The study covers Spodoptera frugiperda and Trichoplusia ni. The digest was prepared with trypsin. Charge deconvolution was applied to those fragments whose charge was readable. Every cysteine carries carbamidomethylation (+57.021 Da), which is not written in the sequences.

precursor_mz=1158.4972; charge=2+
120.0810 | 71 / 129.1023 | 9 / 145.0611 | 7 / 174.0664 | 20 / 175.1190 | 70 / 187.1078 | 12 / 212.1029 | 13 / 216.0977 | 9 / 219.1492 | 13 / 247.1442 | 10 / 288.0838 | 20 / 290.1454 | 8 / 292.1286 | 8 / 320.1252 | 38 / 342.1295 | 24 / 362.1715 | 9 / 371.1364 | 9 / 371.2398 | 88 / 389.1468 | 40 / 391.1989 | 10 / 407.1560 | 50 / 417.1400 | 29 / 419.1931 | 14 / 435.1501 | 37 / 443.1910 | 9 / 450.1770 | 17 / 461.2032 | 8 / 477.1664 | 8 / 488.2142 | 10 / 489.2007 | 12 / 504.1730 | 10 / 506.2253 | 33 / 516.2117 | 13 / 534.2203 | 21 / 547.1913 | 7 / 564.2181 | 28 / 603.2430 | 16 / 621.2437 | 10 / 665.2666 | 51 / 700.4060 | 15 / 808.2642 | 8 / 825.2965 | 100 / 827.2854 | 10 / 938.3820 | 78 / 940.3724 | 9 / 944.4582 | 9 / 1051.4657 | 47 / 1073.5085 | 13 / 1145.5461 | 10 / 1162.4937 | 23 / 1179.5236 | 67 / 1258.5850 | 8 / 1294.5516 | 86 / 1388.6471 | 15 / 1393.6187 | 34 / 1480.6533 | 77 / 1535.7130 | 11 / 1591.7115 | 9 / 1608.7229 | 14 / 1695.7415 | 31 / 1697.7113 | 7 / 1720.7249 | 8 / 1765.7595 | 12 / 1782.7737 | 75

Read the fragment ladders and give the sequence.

Since the precursor at m/z 1158.4972 has charge 2+, its neutral mass is 2314.980 Da.

With water plus a proton (19.018) as the starting point, the y ladder from the C-terminus reads:
y1 175.1190: +156.1012 = R
y2 290.1454: +115.0264 = D
y3 450.1770: +160.0316 = C(+57.02)
y4 564.2181: +114.0411 = N
y5 665.2666: +101.0485 = T
y6 825.2965: +160.0299 = C(+57.02)
y7 938.3820: +113.0855 = L/I
y8 1051.4657: +113.0837 = L/I
y9 1179.5236: +128.0579 = Q
y10 1294.5516: +115.0280 = D
y11 1393.6187: +99.0671 = V
y12 1480.6533: +87.0346 = S
y13 1608.7229: +128.0696 = Q
y14 1695.7415: +87.0186 = S
y15 1782.7737: +87.0322 = S
Taking the last y ion from MH+ leaves 533.21 = an unread stretch

b-ion series, N-terminus onward, starting at 1.007 (a proton):
b ion 288.0838: +287.0765 = an unread stretch
b ion 435.1501: +147.0663 = F
b ion 534.2203: +99.0702 = V

Sequence with mass gaps: <gap 287.0765>FVSSQSVDQLLCTNCDR. L is written for L/I.

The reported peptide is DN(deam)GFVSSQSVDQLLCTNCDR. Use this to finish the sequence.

287.0765: DN(deam)G, 287.075 by calculation
The whole peptide comes to 2314.979 Da, against 2314.980 measured.

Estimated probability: 0.95
Assigned peaks:
175.1190	y1 +R
290.1454	y2 +D
450.1770	y3 +C
564.2181	y4 +N
665.2666	y5 +T
825.2965	y6 +C
938.3820	y7 +L
1051.4657	y8 +L
1179.5236	y9 +Q
1294.5516	y10 +D
1393.6187	y11 +V
1480.6533	y12 +S
1608.7229	y13 +Q
1695.7415	y14 +S
1782.7737	y15 +S
288.0838	b3 +DN(deam)G
435.1501	b4 +F
534.2203	b5 +V
547.1913	y4-17
808.2642	y6-17
1162.4937	y9-17
1765.7595	y15-17
417.1400	b4-18
516.2117	b5-18
603.2430	b6-18
407.1560	a4
506.2253	a5
187.1078	int. VS
216.0977	int. SQ
219.1492	int. FV-28
247.1442	int. FV
320.1252	int. N(deam)GF
391.1989	int. GFVS
419.1931	int. N(deam)GFV
120.0810	immonium F